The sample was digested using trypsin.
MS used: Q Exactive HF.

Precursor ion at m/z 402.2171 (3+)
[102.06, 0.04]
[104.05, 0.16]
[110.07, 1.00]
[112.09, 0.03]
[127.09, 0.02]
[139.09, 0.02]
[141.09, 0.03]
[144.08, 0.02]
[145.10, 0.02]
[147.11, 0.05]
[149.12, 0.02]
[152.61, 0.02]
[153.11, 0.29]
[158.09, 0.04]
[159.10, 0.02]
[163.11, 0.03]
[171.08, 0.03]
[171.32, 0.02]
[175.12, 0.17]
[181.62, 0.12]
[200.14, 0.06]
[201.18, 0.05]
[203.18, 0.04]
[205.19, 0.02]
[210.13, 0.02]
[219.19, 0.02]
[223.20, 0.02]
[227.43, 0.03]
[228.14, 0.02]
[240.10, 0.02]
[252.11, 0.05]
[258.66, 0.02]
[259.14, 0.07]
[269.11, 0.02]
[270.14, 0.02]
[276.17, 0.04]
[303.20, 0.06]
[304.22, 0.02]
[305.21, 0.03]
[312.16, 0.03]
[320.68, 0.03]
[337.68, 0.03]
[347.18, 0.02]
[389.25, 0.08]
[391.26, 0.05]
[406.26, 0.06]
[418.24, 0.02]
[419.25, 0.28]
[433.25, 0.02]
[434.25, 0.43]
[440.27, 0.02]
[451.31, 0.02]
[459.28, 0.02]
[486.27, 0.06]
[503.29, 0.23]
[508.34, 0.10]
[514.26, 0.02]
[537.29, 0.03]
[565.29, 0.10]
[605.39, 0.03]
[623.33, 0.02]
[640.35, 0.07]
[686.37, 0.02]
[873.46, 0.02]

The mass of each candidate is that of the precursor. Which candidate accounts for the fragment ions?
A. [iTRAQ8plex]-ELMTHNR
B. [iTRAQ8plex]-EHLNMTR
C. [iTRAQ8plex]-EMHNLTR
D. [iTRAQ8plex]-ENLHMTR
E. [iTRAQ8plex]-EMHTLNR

C
Matches (b and y ions) = 2 for A, 3 for B, 8 for C, 3 for D and 6 for E.

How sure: 0.99
Ion assignments:
  102.06 imm(E)
  104.05 imm(M)
  110.07 imm(H)
  112.09 imm(R-NH3)
  158.09 y1-NH3+
  175.12 y1+
  200.14 internal-NL-CO
  228.14 internal-NL
  252.11 internal-HN
  259.14 y2-NH3+
  269.11 internal-MH
  276.17 y2+
  305.21 cleaved tag
  312.16 y5-NH3++
  320.68 y5++
  389.25 y3+
  406.26 a1+
  434.25 b1+
  486.27 y4-NH3+
  503.29 y4+
  537.29 a2+
  565.29 b2+
  623.33 y5-NH3+
  640.35 y5+